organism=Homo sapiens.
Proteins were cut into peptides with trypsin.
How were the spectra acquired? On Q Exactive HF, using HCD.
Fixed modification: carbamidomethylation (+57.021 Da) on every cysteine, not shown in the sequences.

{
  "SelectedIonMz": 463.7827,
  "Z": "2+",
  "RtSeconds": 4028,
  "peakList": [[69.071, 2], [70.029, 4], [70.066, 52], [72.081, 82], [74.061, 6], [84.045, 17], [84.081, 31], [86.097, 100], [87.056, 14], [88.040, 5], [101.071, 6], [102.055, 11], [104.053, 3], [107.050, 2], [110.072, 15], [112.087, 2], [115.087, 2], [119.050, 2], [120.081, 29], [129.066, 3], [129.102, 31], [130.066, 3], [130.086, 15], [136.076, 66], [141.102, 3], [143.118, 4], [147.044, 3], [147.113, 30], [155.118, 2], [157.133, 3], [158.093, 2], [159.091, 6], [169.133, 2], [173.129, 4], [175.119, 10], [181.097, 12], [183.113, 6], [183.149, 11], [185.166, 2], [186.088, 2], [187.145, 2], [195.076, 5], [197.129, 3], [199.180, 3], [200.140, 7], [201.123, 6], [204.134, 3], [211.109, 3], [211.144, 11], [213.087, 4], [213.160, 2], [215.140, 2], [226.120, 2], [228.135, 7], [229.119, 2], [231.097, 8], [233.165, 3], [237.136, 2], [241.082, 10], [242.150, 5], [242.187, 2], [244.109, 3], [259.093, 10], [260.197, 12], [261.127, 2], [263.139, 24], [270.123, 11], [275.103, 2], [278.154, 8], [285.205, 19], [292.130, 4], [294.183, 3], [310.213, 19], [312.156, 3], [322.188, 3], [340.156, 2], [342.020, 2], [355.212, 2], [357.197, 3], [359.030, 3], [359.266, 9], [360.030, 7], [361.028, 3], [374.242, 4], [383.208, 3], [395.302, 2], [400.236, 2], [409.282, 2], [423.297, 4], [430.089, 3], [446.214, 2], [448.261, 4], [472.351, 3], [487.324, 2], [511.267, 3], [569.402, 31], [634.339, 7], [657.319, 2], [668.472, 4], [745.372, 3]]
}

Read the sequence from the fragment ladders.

Since the precursor at m/z 463.7827 has charge 2+, its neutral mass is 925.551 Da.

y ladder from the C-terminus, baseline water + proton = 19.018:
y1 147.113: +128.095 = K
y2 260.197: +113.084 = L/I
y3 359.266: +99.069 = V
y4 472.351: +113.085 = L/I
y5 569.402: +97.051 = P
y6 668.472: +99.070 = V
Step from the last y ion to MH+: 258.09 = possibly E + E

The steps fix [gap 258.09]VPLVLK, where a mass stands for residues that they leave open. Any L could be I.

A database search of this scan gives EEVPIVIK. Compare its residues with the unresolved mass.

EE accounts for the 258.09 gap (calc. 258.085).
Total: 925.548 Da calculated, 925.551 Da from the precursor.

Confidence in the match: 99%
Identified fragments: 147.113 y1; 260.197 y2; 359.266 y3; 472.351 y4; 569.402 y5; 285.205 y5++; 668.472 y6; 259.093 b2; 129.102 y1-H2O; 130.086 y1-NH3; 242.187 y2-H2O; 241.082 b2-H2O; 102.055 a1; 231.097 a2; 169.133 internal VP-CO; 183.149 internal PI-CO; 185.166 internal IV-CO; 197.129 internal VP; 201.123 internal EV-CO; 211.109 internal EV-H2O; 211.144 internal PI; 213.160 internal IV; 229.119 internal EV; 310.213 internal VPI; 409.282 internal VPIV; 423.297 internal PIVI; 70.066 Imm-P; 72.081 Imm-V; 84.045 Imm-E-H2O; 84.081 Imm-K-NH3; 86.097 Imm-L/I